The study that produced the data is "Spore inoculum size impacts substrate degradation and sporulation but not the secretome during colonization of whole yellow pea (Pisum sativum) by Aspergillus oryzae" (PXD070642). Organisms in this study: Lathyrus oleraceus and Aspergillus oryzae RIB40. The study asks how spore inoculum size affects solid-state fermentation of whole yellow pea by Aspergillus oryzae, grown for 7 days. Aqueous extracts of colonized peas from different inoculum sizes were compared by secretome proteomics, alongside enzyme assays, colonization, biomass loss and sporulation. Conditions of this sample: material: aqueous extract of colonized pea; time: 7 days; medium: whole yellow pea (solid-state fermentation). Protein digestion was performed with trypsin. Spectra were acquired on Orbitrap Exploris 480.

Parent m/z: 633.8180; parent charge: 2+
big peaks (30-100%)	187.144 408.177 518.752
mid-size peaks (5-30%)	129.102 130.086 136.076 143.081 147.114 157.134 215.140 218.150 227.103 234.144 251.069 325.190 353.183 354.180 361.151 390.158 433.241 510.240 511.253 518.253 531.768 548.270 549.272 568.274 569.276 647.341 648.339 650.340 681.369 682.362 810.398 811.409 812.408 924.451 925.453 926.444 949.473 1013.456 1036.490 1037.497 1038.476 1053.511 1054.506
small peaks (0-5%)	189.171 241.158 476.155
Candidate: TIQNYVDSQAK (0.99)
Calculated mass: 1265.6252 Da
Precursor mass error: -2.9 ppm
Intensity explained: 33%
Cleavages seen: 8 of 10
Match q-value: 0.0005
Protein: glucan 1,4-alpha-glucosidase (AO090003000321, Q2ULP9)
Protein positions: 104-114
Organism: Aspergillus oryzae
Stretches of unproven order: T1-I2, S8-Q9
Peak annotations:
mz,ion
129.10,y1-H2O
130.09,y1-NH3
136.08,immonium Y
147.11,y1
187.14,a2
215.14,b2
218.15,y2
325.19,b3-H2O
433.24,y4
548.27,y5
647.34,y6
810.40,y7
924.45,y8